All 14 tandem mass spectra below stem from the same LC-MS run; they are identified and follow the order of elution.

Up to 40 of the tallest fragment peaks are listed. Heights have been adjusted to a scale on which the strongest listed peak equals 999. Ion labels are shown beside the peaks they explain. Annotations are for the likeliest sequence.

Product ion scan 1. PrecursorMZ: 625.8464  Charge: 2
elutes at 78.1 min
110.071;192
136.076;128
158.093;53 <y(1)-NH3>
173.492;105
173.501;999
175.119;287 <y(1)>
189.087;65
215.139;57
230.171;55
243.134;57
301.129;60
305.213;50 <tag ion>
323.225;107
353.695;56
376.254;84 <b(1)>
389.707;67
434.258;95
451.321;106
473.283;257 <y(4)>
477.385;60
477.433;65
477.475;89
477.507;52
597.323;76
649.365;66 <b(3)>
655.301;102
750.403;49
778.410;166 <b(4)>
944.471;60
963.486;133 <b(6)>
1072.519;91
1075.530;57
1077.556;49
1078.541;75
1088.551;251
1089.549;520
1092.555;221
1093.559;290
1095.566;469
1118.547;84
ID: [+304.2071]-AC[+57.0215]IEGQLR
Certainty: 0.98
Next best: n/a

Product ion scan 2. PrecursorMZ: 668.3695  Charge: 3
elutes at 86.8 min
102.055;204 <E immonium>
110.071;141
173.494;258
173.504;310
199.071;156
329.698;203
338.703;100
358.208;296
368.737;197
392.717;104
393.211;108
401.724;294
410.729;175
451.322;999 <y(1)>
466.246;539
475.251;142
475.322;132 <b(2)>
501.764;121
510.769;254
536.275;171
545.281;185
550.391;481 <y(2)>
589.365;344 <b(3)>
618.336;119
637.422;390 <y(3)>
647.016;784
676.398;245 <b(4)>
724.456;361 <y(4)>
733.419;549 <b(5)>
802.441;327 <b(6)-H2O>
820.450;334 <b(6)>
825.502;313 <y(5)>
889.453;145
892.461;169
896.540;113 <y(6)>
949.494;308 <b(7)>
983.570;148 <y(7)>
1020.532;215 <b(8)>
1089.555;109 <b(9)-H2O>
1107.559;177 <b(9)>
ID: [+304.2071]-GLNSGSEASATSSVK[+304.2071]
Certainty: 0.99
Next best: n/a

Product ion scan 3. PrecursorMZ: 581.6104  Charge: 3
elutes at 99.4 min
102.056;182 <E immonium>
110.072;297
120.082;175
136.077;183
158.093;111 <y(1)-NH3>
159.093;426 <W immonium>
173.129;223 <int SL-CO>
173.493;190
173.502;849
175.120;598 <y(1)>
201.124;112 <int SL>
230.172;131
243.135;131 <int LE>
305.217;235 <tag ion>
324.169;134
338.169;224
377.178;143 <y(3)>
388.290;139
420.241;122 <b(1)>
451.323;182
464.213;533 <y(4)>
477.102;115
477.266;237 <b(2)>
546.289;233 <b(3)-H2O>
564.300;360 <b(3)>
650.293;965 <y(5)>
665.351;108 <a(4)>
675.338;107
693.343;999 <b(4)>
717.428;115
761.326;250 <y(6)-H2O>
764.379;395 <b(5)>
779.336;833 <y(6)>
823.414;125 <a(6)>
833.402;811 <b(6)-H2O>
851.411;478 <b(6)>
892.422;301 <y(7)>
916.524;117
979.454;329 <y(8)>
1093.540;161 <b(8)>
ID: [+304.2071]-DGSEASLEWSSDR
Certainty: 0.99
Next best: n/a

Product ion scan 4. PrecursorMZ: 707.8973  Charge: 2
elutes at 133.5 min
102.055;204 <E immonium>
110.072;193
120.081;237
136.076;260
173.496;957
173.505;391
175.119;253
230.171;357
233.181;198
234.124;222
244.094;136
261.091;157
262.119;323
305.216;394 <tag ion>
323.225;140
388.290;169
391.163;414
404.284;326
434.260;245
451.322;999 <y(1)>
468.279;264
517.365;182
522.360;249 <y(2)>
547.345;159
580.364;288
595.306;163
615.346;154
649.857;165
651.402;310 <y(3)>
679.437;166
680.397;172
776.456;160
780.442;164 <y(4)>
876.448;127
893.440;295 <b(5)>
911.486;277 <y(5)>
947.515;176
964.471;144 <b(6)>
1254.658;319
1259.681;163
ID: [+304.2071]-QAMEEAK[+304.2071]
Certainty: 0.98
Next best: n/a

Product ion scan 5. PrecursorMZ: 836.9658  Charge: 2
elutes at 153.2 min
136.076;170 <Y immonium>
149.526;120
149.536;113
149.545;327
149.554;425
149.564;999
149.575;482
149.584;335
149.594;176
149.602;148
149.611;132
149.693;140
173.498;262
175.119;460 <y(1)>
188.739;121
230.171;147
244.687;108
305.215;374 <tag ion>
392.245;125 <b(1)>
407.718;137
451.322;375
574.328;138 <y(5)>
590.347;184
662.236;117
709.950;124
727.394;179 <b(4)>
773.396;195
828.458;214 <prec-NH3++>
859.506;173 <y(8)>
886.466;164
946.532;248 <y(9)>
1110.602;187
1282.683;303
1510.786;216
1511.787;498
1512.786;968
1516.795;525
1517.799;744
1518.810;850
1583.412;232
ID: [+304.2071]-STAYSALTSIAQR
Certainty: 0.90
Next best: n/a

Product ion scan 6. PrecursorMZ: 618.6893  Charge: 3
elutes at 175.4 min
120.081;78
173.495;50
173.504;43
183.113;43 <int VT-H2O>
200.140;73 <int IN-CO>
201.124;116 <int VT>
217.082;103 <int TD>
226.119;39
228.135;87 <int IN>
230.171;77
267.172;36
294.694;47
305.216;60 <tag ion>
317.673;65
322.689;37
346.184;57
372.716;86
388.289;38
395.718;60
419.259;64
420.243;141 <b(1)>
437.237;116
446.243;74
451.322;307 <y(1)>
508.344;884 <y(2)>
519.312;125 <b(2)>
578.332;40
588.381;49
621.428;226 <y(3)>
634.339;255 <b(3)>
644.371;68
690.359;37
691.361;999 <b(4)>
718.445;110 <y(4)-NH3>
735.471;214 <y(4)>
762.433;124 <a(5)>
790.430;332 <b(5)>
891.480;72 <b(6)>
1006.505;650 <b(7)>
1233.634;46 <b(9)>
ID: [+304.2071]-DVDGVTDINLGK[+304.2071]
Certainty: 0.99
Next best: n/a

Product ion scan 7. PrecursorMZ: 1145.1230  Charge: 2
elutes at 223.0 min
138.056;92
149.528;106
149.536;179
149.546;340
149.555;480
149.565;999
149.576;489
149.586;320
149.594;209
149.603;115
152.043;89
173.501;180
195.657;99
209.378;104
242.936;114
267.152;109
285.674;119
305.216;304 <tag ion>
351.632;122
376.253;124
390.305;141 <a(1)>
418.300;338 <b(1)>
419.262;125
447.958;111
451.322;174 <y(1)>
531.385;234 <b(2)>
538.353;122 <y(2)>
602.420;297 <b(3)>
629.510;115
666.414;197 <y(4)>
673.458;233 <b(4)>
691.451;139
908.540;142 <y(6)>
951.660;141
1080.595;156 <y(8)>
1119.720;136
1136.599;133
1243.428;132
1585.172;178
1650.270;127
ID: [+304.2071]-LIAAYC[+57.0215]NVGDIEGASK[+304.2071]
Certainty: 0.99
Next best: n/a

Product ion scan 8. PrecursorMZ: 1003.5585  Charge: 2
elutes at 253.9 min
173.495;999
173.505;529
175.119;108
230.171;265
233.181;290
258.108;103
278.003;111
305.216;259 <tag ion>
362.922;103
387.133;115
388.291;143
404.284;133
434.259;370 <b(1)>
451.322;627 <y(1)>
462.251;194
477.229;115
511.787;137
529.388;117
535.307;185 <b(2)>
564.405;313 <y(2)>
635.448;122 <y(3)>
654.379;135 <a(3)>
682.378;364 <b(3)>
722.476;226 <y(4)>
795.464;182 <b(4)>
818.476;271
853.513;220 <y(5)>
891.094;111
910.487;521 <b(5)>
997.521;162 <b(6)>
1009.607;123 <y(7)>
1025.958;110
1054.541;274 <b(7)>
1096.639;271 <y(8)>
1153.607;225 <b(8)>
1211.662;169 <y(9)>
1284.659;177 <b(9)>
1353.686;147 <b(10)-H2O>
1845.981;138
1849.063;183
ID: [+304.2071]-ETFIDSGVMSAIK[+304.2071]
Certainty: 0.99
Next best: n/a

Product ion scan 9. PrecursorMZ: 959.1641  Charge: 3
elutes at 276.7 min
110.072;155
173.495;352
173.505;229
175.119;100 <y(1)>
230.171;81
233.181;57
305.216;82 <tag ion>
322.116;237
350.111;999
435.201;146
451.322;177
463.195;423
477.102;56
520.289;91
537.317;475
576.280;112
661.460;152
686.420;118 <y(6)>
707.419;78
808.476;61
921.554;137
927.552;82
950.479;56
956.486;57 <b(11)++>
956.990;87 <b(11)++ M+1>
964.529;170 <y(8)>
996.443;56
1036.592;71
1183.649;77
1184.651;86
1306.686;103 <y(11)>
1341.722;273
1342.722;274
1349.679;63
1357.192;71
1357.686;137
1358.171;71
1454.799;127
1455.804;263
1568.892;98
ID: [+304.2071]-WDETK[+304.2071]GEDNIDFMPTILSR
Certainty: 0.90
Next best: n/a

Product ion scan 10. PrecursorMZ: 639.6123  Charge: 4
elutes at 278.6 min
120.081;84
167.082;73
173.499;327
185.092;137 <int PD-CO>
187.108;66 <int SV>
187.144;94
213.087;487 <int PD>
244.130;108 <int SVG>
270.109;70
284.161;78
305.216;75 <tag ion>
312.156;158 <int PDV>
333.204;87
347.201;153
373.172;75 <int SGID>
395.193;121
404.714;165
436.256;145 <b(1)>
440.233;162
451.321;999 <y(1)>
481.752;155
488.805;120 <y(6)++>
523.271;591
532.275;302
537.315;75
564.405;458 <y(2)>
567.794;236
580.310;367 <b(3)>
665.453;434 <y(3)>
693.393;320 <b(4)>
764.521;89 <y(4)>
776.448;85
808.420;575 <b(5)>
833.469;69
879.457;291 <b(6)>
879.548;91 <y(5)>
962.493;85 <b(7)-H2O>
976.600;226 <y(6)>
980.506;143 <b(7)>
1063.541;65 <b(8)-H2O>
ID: [+304.2071]-MSGIDATTALSVGAPDVTLK[+304.2071]
Certainty: 0.99
Next best: n/a

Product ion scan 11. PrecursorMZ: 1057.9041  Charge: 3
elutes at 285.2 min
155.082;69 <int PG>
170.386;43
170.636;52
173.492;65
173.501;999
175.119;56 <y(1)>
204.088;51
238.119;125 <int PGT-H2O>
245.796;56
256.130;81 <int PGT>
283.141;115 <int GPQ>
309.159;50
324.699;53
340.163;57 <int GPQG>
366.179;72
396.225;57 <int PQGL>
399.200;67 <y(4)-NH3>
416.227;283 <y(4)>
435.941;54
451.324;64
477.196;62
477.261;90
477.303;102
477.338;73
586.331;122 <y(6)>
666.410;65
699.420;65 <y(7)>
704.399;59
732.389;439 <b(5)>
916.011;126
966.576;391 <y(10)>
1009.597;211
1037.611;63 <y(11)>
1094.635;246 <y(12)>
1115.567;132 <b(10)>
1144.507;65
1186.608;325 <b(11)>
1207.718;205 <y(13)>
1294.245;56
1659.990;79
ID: [+304.2071]-GPSGEPGTAGAPGTAGPQGLLGAPGILGLPGSR
Certainty: 0.90
Next best: n/a

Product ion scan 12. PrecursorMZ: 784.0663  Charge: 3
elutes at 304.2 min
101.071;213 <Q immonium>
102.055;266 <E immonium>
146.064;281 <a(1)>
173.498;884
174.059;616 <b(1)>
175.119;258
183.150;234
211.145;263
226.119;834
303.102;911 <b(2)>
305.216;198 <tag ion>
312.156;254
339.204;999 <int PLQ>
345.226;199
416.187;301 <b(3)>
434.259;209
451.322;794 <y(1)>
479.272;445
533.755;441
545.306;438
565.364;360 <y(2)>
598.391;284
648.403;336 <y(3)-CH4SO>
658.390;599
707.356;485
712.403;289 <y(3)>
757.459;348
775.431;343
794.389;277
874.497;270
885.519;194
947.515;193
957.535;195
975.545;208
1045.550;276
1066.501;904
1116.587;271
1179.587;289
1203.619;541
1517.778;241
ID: [+42.0106]-MELSPLQPVNENMLM[+15.9949]NK[+304.2071]
Certainty: 0.90
Next best: n/a

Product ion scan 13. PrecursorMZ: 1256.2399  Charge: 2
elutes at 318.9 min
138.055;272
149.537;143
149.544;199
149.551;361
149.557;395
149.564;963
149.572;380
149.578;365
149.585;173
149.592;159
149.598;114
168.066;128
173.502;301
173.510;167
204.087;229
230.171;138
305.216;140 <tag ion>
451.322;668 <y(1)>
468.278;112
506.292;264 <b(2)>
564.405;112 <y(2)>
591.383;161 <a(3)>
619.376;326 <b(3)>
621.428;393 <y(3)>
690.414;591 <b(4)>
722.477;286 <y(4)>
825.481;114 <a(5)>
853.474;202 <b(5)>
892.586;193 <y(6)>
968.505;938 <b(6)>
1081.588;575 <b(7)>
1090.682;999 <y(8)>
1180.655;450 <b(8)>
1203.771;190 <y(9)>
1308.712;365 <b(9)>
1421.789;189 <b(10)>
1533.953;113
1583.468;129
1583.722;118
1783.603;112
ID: [+304.2071]-SNLAYDIVQLPTGLTGIK[+304.2071]
Certainty: 0.99
Next best: n/a

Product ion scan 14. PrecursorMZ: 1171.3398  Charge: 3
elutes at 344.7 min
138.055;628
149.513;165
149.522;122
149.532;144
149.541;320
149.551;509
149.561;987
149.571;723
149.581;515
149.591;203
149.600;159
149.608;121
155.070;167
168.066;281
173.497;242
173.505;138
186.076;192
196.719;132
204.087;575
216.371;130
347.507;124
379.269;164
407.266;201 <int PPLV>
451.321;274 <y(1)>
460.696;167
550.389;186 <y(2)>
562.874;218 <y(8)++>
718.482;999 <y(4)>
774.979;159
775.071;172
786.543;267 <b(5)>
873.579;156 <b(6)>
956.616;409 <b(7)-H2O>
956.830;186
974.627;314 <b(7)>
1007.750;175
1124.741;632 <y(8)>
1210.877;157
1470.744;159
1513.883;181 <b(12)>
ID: [+304.2071]-LIAALSTPSQQVQESVASC[+57.0215]LPPLVPAVK[+304.2071]
Certainty: 0.90
Next best: n/a

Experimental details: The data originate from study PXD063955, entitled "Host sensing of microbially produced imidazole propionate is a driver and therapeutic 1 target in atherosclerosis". Species sampled: Mus musculus. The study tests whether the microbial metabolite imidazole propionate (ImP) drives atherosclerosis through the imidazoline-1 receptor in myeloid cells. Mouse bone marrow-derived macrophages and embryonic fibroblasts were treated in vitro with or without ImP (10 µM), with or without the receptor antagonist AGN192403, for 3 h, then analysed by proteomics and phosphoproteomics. The protein sample was treated with trypsin for digestion. Spectra were recorded on Orbitrap Fusion using HCD fragmentation.